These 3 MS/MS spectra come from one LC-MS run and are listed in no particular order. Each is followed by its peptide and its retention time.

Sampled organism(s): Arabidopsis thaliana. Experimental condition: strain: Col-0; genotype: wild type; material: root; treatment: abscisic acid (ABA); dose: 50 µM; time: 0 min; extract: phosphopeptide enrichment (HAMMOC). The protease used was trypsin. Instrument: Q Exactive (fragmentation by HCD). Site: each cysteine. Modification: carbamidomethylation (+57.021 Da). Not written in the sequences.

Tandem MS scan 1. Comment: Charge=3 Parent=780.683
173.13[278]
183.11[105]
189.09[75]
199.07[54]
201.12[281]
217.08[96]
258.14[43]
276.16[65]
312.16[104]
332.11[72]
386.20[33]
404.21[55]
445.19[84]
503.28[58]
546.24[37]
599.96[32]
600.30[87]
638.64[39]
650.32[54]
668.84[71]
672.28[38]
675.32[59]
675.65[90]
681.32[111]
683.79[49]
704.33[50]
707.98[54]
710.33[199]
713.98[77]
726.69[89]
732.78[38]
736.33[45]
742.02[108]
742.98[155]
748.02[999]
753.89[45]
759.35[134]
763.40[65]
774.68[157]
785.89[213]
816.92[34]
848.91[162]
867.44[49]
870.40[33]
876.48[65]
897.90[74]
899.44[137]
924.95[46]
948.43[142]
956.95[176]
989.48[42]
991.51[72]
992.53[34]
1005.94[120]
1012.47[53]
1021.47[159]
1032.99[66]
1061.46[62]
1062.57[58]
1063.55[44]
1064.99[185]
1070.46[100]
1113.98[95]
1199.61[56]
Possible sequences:
1. LSEDTGS(ph)PHHHADILM(ox)VQEK - 0.99
Annotation:
173.13: a2
183.11: b2-H2O
189.09: internal SE-CO
199.07: internal SE-H2O
201.12: b2
217.08: internal SE
258.14: y2-H2O
276.16: y2
312.16: b3-H2O
332.11: internal SED
386.20: y3-H2O
404.21: y3
445.19: b4
503.28: y4
546.24: b5
600.30: y10 2+
650.32: y5
668.84: y11 2+
672.28: b7-H3PO4
683.79: b13-H3PO4 2+
713.98: y18 3+
732.78: b13 2+
742.98: y19 3+
748.02: p-H3PO4 3+
753.89: y13-CH4SO 2+
759.35: p-CH4SO 3+
763.40: y6
774.68: p-H2O 3+
785.89: y13 2+
848.91: y15-H3PO4 2+
870.40: b16-H3PO4 2+
876.48: y7
897.90: y15 2+
899.44: y16-H3PO4 2+
948.43: y16 2+
956.95: y17-H3PO4 2+
991.51: y8
1005.94: y17 2+
1021.47: y18-H3PO4 2+
1061.46: y18-H2O 2+
1064.99: y19-H3PO4 2+
1070.46: y18 2+
1113.98: y19 2+
1199.61: y10
Retention time: 44.7 min

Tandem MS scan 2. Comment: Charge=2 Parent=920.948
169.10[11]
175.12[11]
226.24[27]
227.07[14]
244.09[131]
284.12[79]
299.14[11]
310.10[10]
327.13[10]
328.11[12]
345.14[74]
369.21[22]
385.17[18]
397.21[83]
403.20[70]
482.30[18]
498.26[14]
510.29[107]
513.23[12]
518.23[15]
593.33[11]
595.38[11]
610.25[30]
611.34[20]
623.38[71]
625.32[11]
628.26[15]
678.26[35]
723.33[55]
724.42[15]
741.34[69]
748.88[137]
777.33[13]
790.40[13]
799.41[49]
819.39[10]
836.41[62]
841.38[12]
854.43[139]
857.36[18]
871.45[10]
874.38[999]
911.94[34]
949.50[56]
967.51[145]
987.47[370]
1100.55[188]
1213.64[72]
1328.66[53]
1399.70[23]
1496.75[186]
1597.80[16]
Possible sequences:
1. DQTPADLIIPVCDGGNR - 0.99
Annotation:
169.10: internal PA
175.12: y1
227.07: b2-NH3
244.09: b2
284.12: internal PAD
327.13: b3-H2O
328.11: b3-NH3
345.14: b3
385.17: internal TPAD
397.21: internal PADL
403.20: y4
510.29: internal PADLI
513.23: b5
518.23: y5
610.25: b6-H2O
623.38: internal PADLII
628.26: b6
678.26: y6
723.33: b7-H2O
741.34: b7
748.88: y14 2+
777.33: y7
790.40: y15-H2O 2+
799.41: y15 2+
836.41: b8-H2O
854.43: b8
857.36: y8-NH3
874.38: y8
911.94: p-H2O 2+
949.50: b9-H2O
967.51: b9
987.47: y9
1100.55: y10
1213.64: y11
1328.66: y12
1399.70: y13
1496.75: y14
1597.80: y15
Retention time: 93.0 min

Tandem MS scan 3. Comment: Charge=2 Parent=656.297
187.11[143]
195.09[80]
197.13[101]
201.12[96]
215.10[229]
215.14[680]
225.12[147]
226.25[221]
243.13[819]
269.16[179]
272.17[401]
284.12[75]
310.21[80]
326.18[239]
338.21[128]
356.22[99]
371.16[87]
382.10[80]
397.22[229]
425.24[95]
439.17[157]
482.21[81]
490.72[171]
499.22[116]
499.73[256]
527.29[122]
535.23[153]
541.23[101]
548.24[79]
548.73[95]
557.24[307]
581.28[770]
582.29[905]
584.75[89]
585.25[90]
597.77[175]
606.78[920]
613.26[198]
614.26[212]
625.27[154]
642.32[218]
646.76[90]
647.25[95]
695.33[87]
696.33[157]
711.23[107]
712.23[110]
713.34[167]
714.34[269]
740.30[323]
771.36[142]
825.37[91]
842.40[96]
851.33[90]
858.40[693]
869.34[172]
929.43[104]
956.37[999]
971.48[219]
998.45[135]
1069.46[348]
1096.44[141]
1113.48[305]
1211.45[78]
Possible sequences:
1. ELISEDSVS(ph)PR - 0.99
Annotation:
187.11: internal SV
201.12: internal IS
215.14: a2
225.12: b2-H2O
243.13: b2
272.17: y2
338.21: b3-H2O
356.22: b3
425.24: b4-H2O
439.17: y3
527.29: y5-H3PO4
535.23: y9 2+
625.27: y5
642.32: y6-H3PO4
740.30: y6
771.36: y7-H3PO4
851.33: y7-H2O
858.40: y8-H3PO4
869.34: y7
956.37: y8
971.48: y9-H3PO4
1069.46: y9
Retention time: 51.7 min